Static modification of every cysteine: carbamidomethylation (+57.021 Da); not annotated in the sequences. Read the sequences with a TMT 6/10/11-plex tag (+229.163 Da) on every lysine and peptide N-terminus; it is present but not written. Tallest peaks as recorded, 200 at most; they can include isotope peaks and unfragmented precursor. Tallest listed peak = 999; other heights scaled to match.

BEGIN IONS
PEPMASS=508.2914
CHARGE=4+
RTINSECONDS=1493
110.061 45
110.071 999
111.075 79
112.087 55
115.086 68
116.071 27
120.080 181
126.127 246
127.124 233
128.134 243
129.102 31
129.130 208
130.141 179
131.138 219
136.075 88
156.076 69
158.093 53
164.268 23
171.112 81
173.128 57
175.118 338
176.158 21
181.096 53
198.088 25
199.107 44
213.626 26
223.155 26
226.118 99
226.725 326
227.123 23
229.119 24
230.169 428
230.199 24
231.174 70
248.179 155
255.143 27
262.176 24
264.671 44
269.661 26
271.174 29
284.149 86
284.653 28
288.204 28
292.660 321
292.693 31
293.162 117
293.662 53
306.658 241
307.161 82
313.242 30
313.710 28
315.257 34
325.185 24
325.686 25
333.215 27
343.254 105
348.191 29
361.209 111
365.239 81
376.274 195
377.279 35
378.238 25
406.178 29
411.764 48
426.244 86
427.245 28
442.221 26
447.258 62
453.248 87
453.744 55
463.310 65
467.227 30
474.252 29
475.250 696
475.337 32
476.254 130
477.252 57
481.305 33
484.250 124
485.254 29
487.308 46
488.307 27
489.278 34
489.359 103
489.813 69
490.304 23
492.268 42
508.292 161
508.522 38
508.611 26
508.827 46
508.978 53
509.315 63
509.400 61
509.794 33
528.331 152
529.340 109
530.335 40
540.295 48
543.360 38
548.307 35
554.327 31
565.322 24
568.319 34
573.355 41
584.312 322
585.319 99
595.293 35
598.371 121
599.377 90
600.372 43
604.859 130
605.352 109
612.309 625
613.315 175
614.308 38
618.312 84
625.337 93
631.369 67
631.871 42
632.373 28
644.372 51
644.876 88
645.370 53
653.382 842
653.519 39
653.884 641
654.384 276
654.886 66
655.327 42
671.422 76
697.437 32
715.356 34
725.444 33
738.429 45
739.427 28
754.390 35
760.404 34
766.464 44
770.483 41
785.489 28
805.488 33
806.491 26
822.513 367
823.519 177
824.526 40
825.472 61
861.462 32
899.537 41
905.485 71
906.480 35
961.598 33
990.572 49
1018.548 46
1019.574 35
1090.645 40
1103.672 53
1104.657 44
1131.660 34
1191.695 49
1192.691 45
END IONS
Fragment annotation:
imm H	110.07
imm H iso1	111.08
imm R-NH3	112.09
reporter ion	126.13
reporter ion	127.12
reporter ion	128.13
reporter ion	129.13
reporter ion	130.14
reporter ion	131.14
y1-NH3	158.09
internal-PT-CO	171.11
y1	175.12
internal-PT-H2O	181.10
internal-PT	199.11
tag ion	230.17
tag ion iso1	231.17
y2-NH3	271.17
y2	288.20
b3²⁺	306.66
b3²⁺ iso1	307.16
internal-PLN	325.19
a1	333.22
b1	361.21
y7²⁺	411.76
a2	447.26
b6-H2O²⁺	453.25
b6-H2O²⁺ iso1	453.74
b2	475.25
b2 iso1	476.25
b2 iso2	477.25
y8-NH3²⁺	481.31
internal-PTER	484.25
internal-PTER iso1	485.25
y8²⁺	489.81
prec⁴⁺	508.29
y9²⁺	554.33
a3	584.31
a3 iso1	585.32
y10²⁺	604.86
y10²⁺ iso1	605.35
b3	612.31
b3 iso1	613.32
b3 iso2	614.31
y11-H2O²⁺	644.37
y11-NH3²⁺	644.88
y11-NH3²⁺ iso1	645.37
y11²⁺	653.38
y11²⁺ iso1	653.88
y11²⁺ iso2	654.38
y11²⁺ iso3	654.89
y7-NH3	805.49
y7-NH3 iso1	806.49
y7	822.51
y7 iso1	823.52
y7 iso2	824.53
b6-H2O	905.49
b6-H2O iso1	906.48
y8-NH3	961.60
Best candidate: MNHIPTERPPLNLLR, probability 99%
Precursor mass error: -4.6 ppm
Cleavages seen: 10 of 14
Precursor neutral mass: 2029.136 Da
Probable second peptide in the scan: IPTGVSIAQPGPR (3+, m/z 507.97): y4 426.24, b4 598.37, y6 625.34, b5 697.44, y7 738.43

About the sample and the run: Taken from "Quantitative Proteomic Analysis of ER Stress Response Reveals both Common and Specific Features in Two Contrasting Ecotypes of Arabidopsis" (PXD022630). The sample was prepared from Arabidopsis thaliana. Digestion protease: trypsin. Instrument: Q Exactive; fragmentation: HCD.